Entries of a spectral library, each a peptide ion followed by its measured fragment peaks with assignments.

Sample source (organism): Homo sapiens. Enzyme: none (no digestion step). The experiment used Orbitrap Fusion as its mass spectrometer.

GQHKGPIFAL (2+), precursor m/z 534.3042
86.0966 2 immonium L/I
110.0714 3 immonium H
120.0808 5 immonium F
132.1019 2 y1
186.0878 1 b2
191.1183 1
203.1391 2 y2
219.1132 1
305.1359 2 b3-H2O
323.1470 1 b3
690.4036 3 a7
718.3983 3 b7
745.4602 1 y7
761.4355 2
789.4360 1
837.4744 4 a8
865.4661 5 b8
882.5184 4 y8
908.5106 3 a9
936.5012 6 b9
1049.5889 1
1067.5986 100 prec
Estimated probability: 99%